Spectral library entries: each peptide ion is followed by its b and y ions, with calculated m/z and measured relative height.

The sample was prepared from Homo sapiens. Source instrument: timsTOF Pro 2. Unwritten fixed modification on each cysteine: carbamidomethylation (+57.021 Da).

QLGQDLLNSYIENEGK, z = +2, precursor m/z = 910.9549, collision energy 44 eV
242.150	20 "b(2)"
299.171	19 "b(3)"
333.177	26 "y(3)"
427.230	20 "b(4)"
447.220	34 "y(4)"
542.257	21 "b(5)"
576.262	95 "y(5)"
655.341	52 "b(6)"
689.346	65 "y(6)"
768.425	33 "b(7)"
852.410	28 "y(7)"
882.468	11 "b(8)"
939.442	54 "y(8)"
969.500	17 "b(9)"
1053.485	100 "y(9)"
1132.563	15 "b(10)"
1166.569	27 "y(10)"
1245.647	13 "b(11)"
1279.653	25 "y(11)"
1374.690	13 "b(12)"
1394.680	20 "y(12)"
1522.738	5 "y(13)"
1579.760	3 "y(14)"
1617.776	8 "b(14)"

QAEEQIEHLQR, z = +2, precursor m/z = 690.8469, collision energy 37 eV
303.178	80 "y(2)"
329.146	33 "b(3)"
416.262	27 "y(3)"
458.188	52 "b(4)"
553.320	100 "y(4)"
586.247	29 "b(5)"
682.363	57 "y(5)"
699.331	26 "b(6)"
795.447	45 "y(6)"
828.373	42 "b(7)"
923.506	33 "y(7)"
965.432	32 "b(8)"
1052.548	22 "y(8)"
1078.516	24 "b(9)"
1181.591	20 "y(9)"
1252.628	45 "y(10)"

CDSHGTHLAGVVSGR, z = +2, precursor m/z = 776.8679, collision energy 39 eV
557.177	100 "b(5)"
574.331	100 "y(6)"
645.368	72 "y(7)"
758.452	83 "y(8)"
795.284	96 "b(7)"
895.511	74 "y(9)"
908.368	42 "b(8)"
996.559	75 "y(10)"
1053.580	59 "y(11)"

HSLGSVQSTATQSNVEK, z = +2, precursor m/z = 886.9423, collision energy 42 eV
395.204	53 "b(4)"
482.236	100 "b(5)"
581.304	64 "b(6)"
796.395	60 "b(8)"
897.442	60 "b(9)"
1064.522	64 "y(10)"
1291.649	59 "y(12)"

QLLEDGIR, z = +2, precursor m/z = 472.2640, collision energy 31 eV
345.224	49 "y(3)"
355.234	46 "b(3)"
460.251	33 "y(4)"
589.294	48 "y(5)"
702.378	100 "y(6)"
815.462	18 "y(7)"

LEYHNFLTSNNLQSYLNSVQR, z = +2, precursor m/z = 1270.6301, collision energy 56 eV
489.278	100 "y(4)"
657.299	47 "b(5)"
917.452	30 "b(7)"
1018.499	93 "b(8)"
1094.559	65 "y(9)"
1446.701	56 "b(12)"
1661.792	8 "b(14)"

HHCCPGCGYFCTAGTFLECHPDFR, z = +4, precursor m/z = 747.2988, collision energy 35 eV
322.187	100 "y(2)"
346.623	88 "b(5)++"
435.156	67 "b(3)"
437.214	46 "y(3)"
455.149	61 "b(7)++"
534.267	72 "y(4)"
595.186	54 "b(4)"
610.779	81 "y(9)++"
638.726	54 "b(10)++"
671.326	72 "y(5)"
689.814	60 "y(11)++"
725.333	82 "y(12)++"
749.261	62 "b(6)"
775.856	63 "y(13)++"
831.357	56 "y(6)"
855.872	42 "y(14)++"
909.291	79 "b(7)"
957.352	75 "b(16)++"
960.399	25 "y(7)"
966.313	36 "b(8)"
1039.448	30 "y(17)++"
1073.483	63 "y(8)"
1129.376	15 "b(9)"
1436.475	7 "b(11)"

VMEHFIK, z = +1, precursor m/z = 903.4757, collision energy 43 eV
407.265	51 "y(3)"
497.218	85 "b(4)"
544.324	89 "y(4)"
644.286	100 "b(5)"
757.370	63 "b(6)"
804.407	39 "y(6)"

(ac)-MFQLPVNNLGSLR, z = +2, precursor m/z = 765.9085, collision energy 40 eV
321.127	26 "b(2)"
432.257	13 "y(4)"
449.185	24 "b(3)"
545.341	21 "y(5)"
562.269	27 "b(4)"
659.383	25 "y(6)"
773.426	22 "y(7)"
872.495	33 "y(8)"
969.548	100 "y(9)"
1082.632	20 "y(10)"

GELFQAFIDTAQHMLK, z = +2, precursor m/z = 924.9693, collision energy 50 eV
300.155	92 "b(3)"
447.224	31 "b(4)"
528.296	50 "y(4)"
646.320	41 "b(6)"
656.355	60 "y(5)"
727.392	100 "y(6)"
793.388	37 "b(7)"
828.440	39 "y(7)"
943.467	36 "y(8)"
1056.551	50 "y(9)"
1203.619	29 "y(10)"
1274.656	21 "y(11)"
1402.715	20 "y(12)"
1549.783	18 "y(13)"

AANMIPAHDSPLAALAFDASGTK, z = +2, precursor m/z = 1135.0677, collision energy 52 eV
388.165	40 "b(4)"
463.251	54 "y(5)"
501.249	48 "b(5)"
578.278	100 "y(6)"
598.302	53 "b(6)"
669.339	5 "b(7)"
725.346	42 "y(7)"
796.384	39 "y(8)"
909.468	18 "y(9)"
921.425	60 "b(9)"
980.505	38 "y(10)"
1261.679	50 "y(13)"
1348.711	19 "y(14)"
1360.668	20 "b(14)"

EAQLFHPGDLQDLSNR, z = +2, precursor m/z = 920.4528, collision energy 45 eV
376.194	64 "y(3)"
442.230	47 "b(4)"
489.278	100 "y(4)"
589.298	63 "b(5)"
604.305	48 "y(5)"
726.357	56 "b(6)"
995.458	27 "b(9)"
1017.496	41 "y(9)"
1108.542	79 "b(10)"
1114.549	79 "y(10)"
1251.608	48 "y(11)"
1464.712	19 "b(13)"